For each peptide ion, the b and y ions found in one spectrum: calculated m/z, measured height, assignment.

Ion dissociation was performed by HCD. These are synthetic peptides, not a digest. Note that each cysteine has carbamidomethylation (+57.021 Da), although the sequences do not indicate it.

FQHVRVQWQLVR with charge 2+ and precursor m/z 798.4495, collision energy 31
mz[175.119]=1000 = y1
mz[276.134]=96 = b2
mz[387.271]=91 = y3
mz[413.193]=421 = b3
mz[512.262]=96 = b4
mz[515.330]=89 = y4
mz[541.288]=154 = b8^2
mz[592.357]=127 = y9^2
mz[605.317]=605 = b9^2
mz[660.886]=320 = y10^2
mz[661.859]=347 = b10^2
mz[668.363]=74 = b5
mz[701.409]=97 = y5
mz[711.394]=145 = b11^2
mz[724.915]=105 = y11^2
mz[829.468]=246 = y6
mz[895.490]=188 = b7
mz[928.536]=355 = y7
mz[1081.569]=80 = b8
mz[1209.628]=198 = b9
mz[1322.712]=138 = b10
mz[1421.780]=529 = b11

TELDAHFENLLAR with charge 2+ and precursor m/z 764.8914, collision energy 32
mz[175.119]=167 = y1
mz[231.098]=596 = b2
mz[246.156]=91 = y2
mz[344.182]=61 = b3
mz[359.240]=73 = y3
mz[459.209]=137 = b4
mz[472.324]=51 = y4
mz[500.272]=559 = y8^2
mz[530.246]=55 = b5
mz[535.791]=309 = y9^2
mz[586.367]=175 = y5
mz[593.304]=252 = y10^2
mz[649.846]=468 = y11^2
mz[667.305]=167 = b6
mz[714.367]=102 = y12^2
mz[715.410]=417 = y6
mz[814.373]=60 = b7
mz[862.478]=1000 = y7
mz[943.416]=47 = b8
mz[999.537]=624 = y8
mz[1057.458]=40 = b9
mz[1070.574]=280 = y9
mz[1170.543]=61 = b10
mz[1185.601]=310 = y10
mz[1283.627]=29 = b11
mz[1298.685]=150 = y11
mz[1354.664]=27 = b12

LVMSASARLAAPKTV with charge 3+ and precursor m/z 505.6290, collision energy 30
mz[118.086]=46 = y1
mz[213.160]=425 = b2
mz[219.134]=159 = y2
mz[344.200]=14 = b3
mz[347.229]=23 = y3
mz[431.232]=10 = b4
mz[444.282]=210 = y4
mz[507.309]=47 = y10^2
mz[515.319]=41 = y5
mz[542.827]=88 = y11^2
mz[584.829]=46 = b12^2
mz[586.343]=306 = y12^2
mz[651.864]=1000 = y13^2
mz[699.440]=24 = y7
mz[701.398]=127 = y14^2
mz[1013.610]=16 = y10
mz[1171.679]=15 = y12

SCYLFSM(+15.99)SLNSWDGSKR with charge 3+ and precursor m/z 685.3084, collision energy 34
mz[175.119]=623 = y1
mz[224.137]=67 = y4^2
mz[248.070]=1000 = b2
mz[303.214]=66 = y2
mz[411.133]=392 = b3
mz[447.267]=560 = y4
mz[562.294]=450 = y5
mz[575.286]=61 = y10^2
mz[648.804]=105 = y11^2
mz[692.320]=210 = y12^2
mz[748.374]=320 = y6
mz[765.854]=197 = y13^2
mz[822.396]=90 = y14^2
mz[835.406]=305 = y7
mz[903.928]=64 = y15^2
mz[949.449]=556 = y8
mz[1062.533]=163 = y9
mz[1149.565]=205 = y10

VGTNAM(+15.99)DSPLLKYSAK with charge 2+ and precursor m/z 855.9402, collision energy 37
mz[147.113]=467 = y1
mz[157.097]=214 = b2
mz[218.150]=308 = y2
mz[258.145]=185 = b3
mz[305.182]=765 = y3
mz[372.188]=93 = b4
mz[443.225]=152 = b5
mz[468.245]=1000 = y4
mz[596.340]=782 = y5
mz[670.350]=65 = y12^2
mz[709.424]=336 = y6
mz[822.508]=90 = y7
mz[919.561]=900 = y8
mz[1006.593]=454 = y9
mz[1121.620]=450 = y10
mz[1268.656]=118 = y11

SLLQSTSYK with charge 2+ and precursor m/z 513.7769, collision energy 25
mz[147.113]=27 = y1
mz[201.123]=597 = b2
mz[310.176]=24 = y2
mz[314.207]=126 = b3
mz[357.177]=19 = y6^2
mz[397.208]=33 = y3
mz[413.719]=412 = y7^2
mz[442.266]=26 = b4
mz[470.261]=44 = y8^2
mz[498.256]=54 = y4
mz[529.298]=3 = b5
mz[585.288]=384 = y5
mz[713.346]=543 = y6
mz[826.430]=1000 = y7
mz[939.515]=11 = y8

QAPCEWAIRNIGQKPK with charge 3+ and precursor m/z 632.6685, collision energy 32
mz[147.113]=227 = y1
mz[200.103]=261 = b2
mz[244.166]=897 = y2
mz[297.156]=46 = b3
mz[372.261]=97 = y3
mz[470.788]=68 = y8^2
mz[527.330]=79 = y9^2
mz[557.341]=104 = y5
mz[562.849]=150 = y10^2
mz[655.888]=241 = y11^2
mz[670.332]=22 = b11^2
mz[720.410]=263 = y12^2
mz[762.872]=27 = b13^2
mz[784.468]=28 = y7
mz[800.425]=384 = y13^2
mz[848.951]=1000 = y14^2

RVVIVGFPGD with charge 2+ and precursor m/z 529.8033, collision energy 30
mz[134.045]=10 = y1
mz[191.066]=8 = y2
mz[256.177]=2 = b2
mz[284.202]=7 = b5^2
mz[288.119]=1000 = y3
mz[312.713]=16 = b6^2
mz[355.245]=11 = b3
mz[386.247]=8 = b7^2
mz[434.774]=1 = b8^2
mz[435.187]=19 = y4
mz[468.329]=35 = b4
mz[492.209]=3 = y5
mz[567.398]=65 = b5
mz[591.277]=4 = y6
mz[624.419]=159 = b6
mz[704.361]=1 = y7
mz[771.488]=739 = b7
mz[925.562]=6 = b9

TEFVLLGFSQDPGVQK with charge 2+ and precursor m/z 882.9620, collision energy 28
mz[147.113]=60 = y1
mz[231.098]=341 = b2
mz[275.171]=117 = y2
mz[374.240]=36 = y3
mz[378.166]=565 = b3
mz[431.261]=23 = y4
mz[477.234]=365 = b4
mz[528.314]=1000 = y5
mz[588.306]=14 = y11^2
mz[590.318]=299 = b5
mz[643.341]=131 = y6
mz[644.848]=22 = y12^2
mz[703.403]=98 = b6
mz[760.424]=50 = b7
mz[771.400]=68 = y7
mz[858.432]=289 = y8
mz[907.492]=41 = b8
mz[1005.500]=204 = y9
mz[1062.521]=902 = y10
mz[1175.605]=361 = y11
mz[1237.610]=18 = b11
mz[1288.690]=204 = y12
mz[1387.758]=39 = y13

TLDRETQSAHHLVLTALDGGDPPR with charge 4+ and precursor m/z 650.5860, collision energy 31
mz[175.119]=92 = y1
mz[185.116]=38 = y3^2
mz[215.139]=32 = b2
mz[242.629]=18 = y4^2
mz[272.172]=34 = y2
mz[357.164]=35 = y7^2
mz[369.224]=1000 = y3
mz[413.706]=14 = y8^2
mz[463.901]=37 = b12^3
mz[484.251]=63 = y4
mz[487.600]=53 = y14^3
mz[496.923]=50 = b13^3
mz[534.618]=46 = b14^3
mz[541.273]=84 = y5
mz[568.301]=72 = b15^3
mz[570.276]=41 = b10^2
mz[585.976]=32 = y17^3
mz[591.980]=44 = b16^3
mz[598.294]=346 = y6
mz[638.805]=197 = b11^2
mz[668.017]=16 = b18^3
mz[695.347]=346 = b12^2
mz[713.321]=430 = y7
mz[744.881]=520 = b13^2
mz[799.426]=39 = y15^2
mz[801.423]=277 = b14^2
mz[826.405]=81 = y8
mz[844.416]=40 = b7
mz[851.947]=92 = b15^2
mz[878.460]=328 = y17^2
mz[887.466]=227 = b16^2
mz[897.442]=38 = y9
mz[944.008]=27 = b17^2
mz[998.490]=20 = y10
mz[1001.521]=42 = b18^2
mz[1139.544]=49 = b10

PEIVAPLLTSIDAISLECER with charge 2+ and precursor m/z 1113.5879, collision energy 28
mz[175.119]=34 = y1
mz[227.103]=676 = b2
mz[304.162]=20 = y2
mz[340.187]=935 = b3
mz[439.255]=581 = b4
mz[464.192]=74 = y3
mz[510.292]=972 = b5
mz[593.235]=83 = y4
mz[607.345]=86 = b6
mz[706.319]=63 = y5
mz[720.429]=108 = b7
mz[793.351]=242 = y6
mz[833.513]=202 = b8
mz[858.945]=171 = y15^2
mz[894.464]=90 = y16^2
mz[906.435]=66 = y7
mz[934.561]=86 = b9
mz[977.472]=164 = y8
mz[1092.499]=187 = y9
mz[1134.677]=20 = b11
mz[1205.583]=101 = y10
mz[1249.704]=35 = b12
mz[1292.615]=231 = y11
mz[1393.663]=383 = y12
mz[1433.825]=39 = b14
mz[1506.747]=143 = y13
mz[1619.831]=47 = y14
mz[1716.884]=1000 = y15
mz[1787.921]=203 = y16
mz[1886.989]=57 = y17

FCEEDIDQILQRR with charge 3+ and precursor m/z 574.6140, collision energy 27
mz[175.119]=20 = y1
mz[308.106]=139 = b2
mz[407.256]=96 = y6^2
mz[437.149]=24 = b3
mz[464.770]=8 = y7^2
mz[521.312]=71 = y8^2
mz[566.192]=6 = b4
mz[578.825]=78 = y9^2
mz[643.347]=227 = y10^2
mz[707.868]=1000 = y11^2
mz[787.883]=465 = y12^2

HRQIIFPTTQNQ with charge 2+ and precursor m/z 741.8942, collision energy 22
mz[147.076]=38 = y1
mz[261.119]=178 = y2
mz[294.167]=65 = b2
mz[389.178]=64 = y3
mz[490.226]=69 = y4
mz[535.310]=103 = b4
mz[591.273]=19 = y5
mz[611.838]=133 = b10^2
mz[648.394]=634 = b5
mz[668.860]=504 = b11^2
mz[673.365]=43 = y11^2
mz[688.326]=943 = y6
mz[795.462]=1000 = b6
mz[835.394]=565 = y7
mz[892.515]=22 = b7
mz[948.479]=63 = y8
mz[993.563]=74 = b8
mz[1094.611]=82 = b9
mz[1189.621]=24 = y10
mz[1222.669]=172 = b10
mz[1336.712]=43 = b11